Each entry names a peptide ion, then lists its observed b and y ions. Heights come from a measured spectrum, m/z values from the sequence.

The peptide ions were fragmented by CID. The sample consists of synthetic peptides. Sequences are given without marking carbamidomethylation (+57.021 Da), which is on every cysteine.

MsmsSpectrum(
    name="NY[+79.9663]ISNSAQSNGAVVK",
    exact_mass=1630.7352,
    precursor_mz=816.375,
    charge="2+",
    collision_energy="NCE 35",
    ions=[
    (246.181,70,"y2"),
    (337.695,10,"y7^2+"),
    (345.250,120,"y3"),
    (358.080,559,"b2"),
    (401.725,10,"y8^2+"),
    (416.287,50,"y4"),
    (471.164,549,"b3"),
    (473.308,150,"y5"),
    (480.759,20,"y10^2+"),
    (537.781,30,"y11^2+"),
    (558.196,170,"b4"),
    (581.297,30,"y12^2+"),
    (587.351,160,"y6"),
    (637.839,30,"y13^2+"),
    (672.239,220,"b5"),
    (674.383,539,"y7"),
    (759.271,320,"b6"),
    (802.442,450,"y8"),
    (830.308,70,"b7"),
    (873.479,410,"y9"),
    (958.367,230,"b8"),
    (960.511,460,"y10"),
    (1045.399,50,"b9"),
    (1074.554,310,"y11"),
    (1159.442,90,"b10"),
    (1161.586,999,"y12"),
    (1216.463,40,"b11"),
    (1274.670,569,"y13"),
    (1287.500,140,"b12"),
    (1386.569,190,"b13"),
    (1485.637,190,"b14")
]
)

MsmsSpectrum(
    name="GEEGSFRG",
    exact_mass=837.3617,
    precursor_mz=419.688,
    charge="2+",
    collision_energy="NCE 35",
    ions=[
    (187.071,709,"b2"),
    (232.140,90,"y2"),
    (233.624,20,"y4^2+"),
    (316.114,260,"b3"),
    (326.656,330,"y6^2+"),
    (373.135,200,"b4"),
    (379.209,180,"y3"),
    (382.172,340,"b7^2+"),
    (391.177,40,"y7^2+"),
    (460.167,80,"b5"),
    (466.241,160,"y4"),
    (523.262,749,"y5"),
    (607.236,20,"b6"),
    (652.305,999,"y6")
]
)

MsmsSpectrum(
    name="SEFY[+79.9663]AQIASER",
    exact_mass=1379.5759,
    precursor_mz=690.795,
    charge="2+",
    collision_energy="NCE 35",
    ions=[
    (217.082,30,"b2"),
    (304.162,40,"y2"),
    (364.150,50,"b3"),
    (391.194,380,"y3"),
    (462.231,669,"y4"),
    (575.315,290,"y5"),
    (582.758,999,"y9^2+"),
    (607.180,180,"b4"),
    (647.279,30,"y10^2+"),
    (678.217,110,"b5"),
    (703.373,190,"y6"),
    (774.410,310,"y7"),
    (806.276,160,"b6"),
    (919.360,350,"b7"),
    (990.397,200,"b8"),
    (1017.440,220,"y8"),
    (1077.429,30,"b9"),
    (1164.509,120,"y9"),
    (1206.471,30,"b10")
]
)

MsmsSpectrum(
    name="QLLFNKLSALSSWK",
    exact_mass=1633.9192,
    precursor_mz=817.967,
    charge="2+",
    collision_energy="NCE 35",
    ions=[
    (242.150,51,"b2"),
    (333.192,152,"y2"),
    (355.234,202,"b3"),
    (389.708,25,"y7^2+"),
    (420.224,190,"y3"),
    (429.266,25,"b7^2+"),
    (472.782,25,"b8^2+"),
    (502.302,76,"b4"),
    (507.256,480,"y4"),
    (508.300,89,"b9^2+"),
    (510.298,13,"y9^2+"),
    (564.842,25,"b10^2+"),
    (567.319,139,"y10^2+"),
    (608.358,25,"b11^2+"),
    (616.345,89,"b5"),
    (620.340,240,"y5"),
    (640.854,240,"y11^2+"),
    (651.874,38,"b12^2+"),
    (691.377,303,"y6"),
    (697.396,430,"y12^2+"),
    (744.440,228,"b6"),
    (753.938,164,"y13^2+"),
    (778.409,911,"y7"),
    (857.524,114,"b7"),
    (891.493,999,"y8"),
    (944.556,76,"b8"),
    (1015.594,89,"b9"),
    (1019.588,468,"y9"),
    (1128.678,164,"b10"),
    (1133.631,658,"y10"),
    (1215.710,89,"b11"),
    (1280.700,658,"y11"),
    (1302.742,76,"b12"),
    (1393.784,329,"y12"),
    (1488.821,51,"b13"),
    (1506.868,25,"y13")
]
)

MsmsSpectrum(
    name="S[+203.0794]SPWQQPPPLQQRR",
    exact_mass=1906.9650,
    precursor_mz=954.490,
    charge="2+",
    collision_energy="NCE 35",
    ions=[
    (331.220,20,"y2"),
    (378.151,20,"b2"),
    (447.767,10,"y7^2+"),
    (459.279,20,"y3"),
    (496.293,250,"y8^2+"),
    (560.323,80,"y9^2+"),
    (587.337,50,"y4"),
    (624.352,20,"y10^2+"),
    (661.283,70,"b4"),
    (700.421,40,"y5"),
    (717.392,70,"y11^2+"),
    (765.918,729,"y12^2+"),
    (789.341,20,"b5"),
    (797.474,60,"y6"),
    (809.434,210,"y13^2+"),
    (867.434,20,"b13^2+"),
    (894.527,999,"y7"),
    (917.400,50,"b6"),
    (991.580,769,"y8"),
    (1014.453,20,"b7"),
    (1119.638,50,"y9"),
    (1247.697,40,"y10"),
    (1433.776,10,"y11"),
    (1530.829,180,"y12"),
    (1733.861,160,"b13")
]
)